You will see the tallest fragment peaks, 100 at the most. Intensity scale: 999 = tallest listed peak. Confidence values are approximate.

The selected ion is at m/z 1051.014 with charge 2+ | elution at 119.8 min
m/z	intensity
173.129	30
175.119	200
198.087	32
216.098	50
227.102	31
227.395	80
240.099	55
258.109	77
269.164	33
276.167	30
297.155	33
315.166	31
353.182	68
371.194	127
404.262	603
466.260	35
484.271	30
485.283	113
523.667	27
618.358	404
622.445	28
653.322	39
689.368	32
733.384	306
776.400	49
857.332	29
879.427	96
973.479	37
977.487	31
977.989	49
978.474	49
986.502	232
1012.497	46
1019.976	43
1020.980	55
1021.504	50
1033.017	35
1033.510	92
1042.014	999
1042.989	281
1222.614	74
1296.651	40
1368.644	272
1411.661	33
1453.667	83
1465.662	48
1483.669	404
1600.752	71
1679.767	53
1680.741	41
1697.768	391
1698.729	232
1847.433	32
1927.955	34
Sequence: EQLIFPEINFDDVDKTR + a sodium ion in place of a proton (+21.982 Da) (site open)
Reliability: 90%
Protein's organism: Streptococcus pneumoniae
Explained peaks:
ion	m/z
y1	175.119
b2-H2O	240.099
b2	258.109
y2	276.167
b3-H2O	353.182
b3	371.194
y3	404.262
b4	484.271
y5	618.358
y6	733.384
b7	879.427
y16-NH3++	977.989
y16++	986.502
parent-H2O++	1042.014
y10	1222.614
b11	1368.644
y12-NH3	1453.667
b12-H2O	1465.662
b12	1483.669
b14-H2O	1679.767
b14-NH3	1680.741
b14	1697.768

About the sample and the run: Derived from Streptococcus pneumoniae D39. Experimental condition: strain: D39; material: cell lysate; medium: C+Y medium; time: exponential phase (OD600 0.2); extract: GFP-Trap pull-down. The proteins had been digested by trypsin. Analysis was carried out on Orbitrap Exploris 480.